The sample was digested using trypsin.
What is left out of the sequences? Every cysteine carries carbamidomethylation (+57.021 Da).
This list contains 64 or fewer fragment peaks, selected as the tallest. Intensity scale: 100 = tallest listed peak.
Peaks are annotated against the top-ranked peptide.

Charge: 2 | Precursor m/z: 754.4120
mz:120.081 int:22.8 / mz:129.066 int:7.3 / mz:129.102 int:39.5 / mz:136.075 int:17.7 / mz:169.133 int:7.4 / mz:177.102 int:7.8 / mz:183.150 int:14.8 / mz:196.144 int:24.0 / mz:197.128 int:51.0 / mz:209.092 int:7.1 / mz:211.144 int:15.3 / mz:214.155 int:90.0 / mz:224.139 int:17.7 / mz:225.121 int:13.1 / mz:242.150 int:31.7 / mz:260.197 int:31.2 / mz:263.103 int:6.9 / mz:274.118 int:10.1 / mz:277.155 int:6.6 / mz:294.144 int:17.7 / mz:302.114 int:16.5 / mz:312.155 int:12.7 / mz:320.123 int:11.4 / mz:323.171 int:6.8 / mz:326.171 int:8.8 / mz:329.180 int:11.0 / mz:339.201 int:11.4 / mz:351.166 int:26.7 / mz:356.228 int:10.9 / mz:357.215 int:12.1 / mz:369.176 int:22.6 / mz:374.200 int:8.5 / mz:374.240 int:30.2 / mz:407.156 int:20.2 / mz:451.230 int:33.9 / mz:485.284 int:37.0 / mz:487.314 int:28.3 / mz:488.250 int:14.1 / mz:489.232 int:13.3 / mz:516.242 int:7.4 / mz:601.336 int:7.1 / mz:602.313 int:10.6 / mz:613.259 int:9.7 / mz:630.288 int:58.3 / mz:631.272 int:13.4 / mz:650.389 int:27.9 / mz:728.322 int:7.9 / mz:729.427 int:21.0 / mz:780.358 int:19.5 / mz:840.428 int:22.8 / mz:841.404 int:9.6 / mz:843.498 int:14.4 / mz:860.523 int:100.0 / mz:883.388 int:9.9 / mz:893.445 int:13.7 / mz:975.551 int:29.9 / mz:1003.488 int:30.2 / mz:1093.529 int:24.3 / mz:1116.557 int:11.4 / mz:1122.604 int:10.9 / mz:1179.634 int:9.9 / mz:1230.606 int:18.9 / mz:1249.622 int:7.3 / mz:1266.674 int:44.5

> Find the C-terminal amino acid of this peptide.
Leucine or isoleucine (L/I)

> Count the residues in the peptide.
13 amino acid residues.

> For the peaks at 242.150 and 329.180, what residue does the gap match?
The gap comes to 87.030. The residue that fits is serine (S), residue mass 87.032.

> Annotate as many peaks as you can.
260.197  y2
374.240  y3
650.389  y5
860.523  y7
975.551  y8
1122.604  y9
1179.634  y10
1266.674  y11
242.150  b2
329.180  b3
356.228  y3-H2O
357.215  y3-NH3
843.498  y7-NH3
224.139  b2-H2O
225.121  b2-NH3
312.155  b3-NH3
369.176  b4-NH3
516.242  b5-NH3
630.288  b6-H2O
631.272  b6-NH3
728.322  b7-NH3
840.428  b8-H2O
841.404  b8-NH3
1003.488  b9-H2O
1116.557  b10-H2O
1230.606  b11-H2O
214.155  a2
183.150  internal PL-CO
211.144  internal PL
263.103  internal FD
277.155  internal LY
320.123  internal GFD
326.171  internal DPL
407.156  internal SGFD
489.232  internal DPLY
601.336  internal PLYIN
729.427  internal PLYINK
120.081  Imm-F
136.075  Imm-Y

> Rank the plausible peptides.
QLSGFDPLYINKI 99%

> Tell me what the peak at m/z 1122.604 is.
The ion at m/z 1122.604 is y9, corresponding to the last 9 residues (FDPLYINKI), charge 1+.

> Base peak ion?
m/z 860.523 corresponds to y7, i.e. the last 7 residues (PLYINKI), charge 1+.

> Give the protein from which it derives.
UDP-N-acetylglucosamine diphosphorylase (SMACR_12608, A0A8S9A7S6), residues 46 to 58.

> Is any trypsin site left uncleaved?
1 in total, after K12.